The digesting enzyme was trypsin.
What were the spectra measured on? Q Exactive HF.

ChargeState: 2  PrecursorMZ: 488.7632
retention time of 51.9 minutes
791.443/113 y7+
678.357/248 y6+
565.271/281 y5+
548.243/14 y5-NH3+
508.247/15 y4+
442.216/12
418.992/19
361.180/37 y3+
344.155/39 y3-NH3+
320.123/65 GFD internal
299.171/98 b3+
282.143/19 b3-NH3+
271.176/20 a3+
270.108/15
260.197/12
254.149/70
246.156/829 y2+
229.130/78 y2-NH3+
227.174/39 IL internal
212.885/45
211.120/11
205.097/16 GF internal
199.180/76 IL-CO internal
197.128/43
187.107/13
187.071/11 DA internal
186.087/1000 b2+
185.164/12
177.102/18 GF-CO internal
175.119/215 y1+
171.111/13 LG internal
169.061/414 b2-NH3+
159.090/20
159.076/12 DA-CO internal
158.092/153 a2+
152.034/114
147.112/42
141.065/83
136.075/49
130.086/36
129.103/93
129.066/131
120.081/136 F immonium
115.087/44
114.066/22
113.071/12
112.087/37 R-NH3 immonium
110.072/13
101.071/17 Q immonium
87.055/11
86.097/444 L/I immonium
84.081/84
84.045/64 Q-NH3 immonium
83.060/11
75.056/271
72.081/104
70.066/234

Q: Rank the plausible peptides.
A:
#1 GQILGFDAR | secure

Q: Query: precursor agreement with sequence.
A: The calculated m/z is 488.7642, so the error is -2.0 ppm.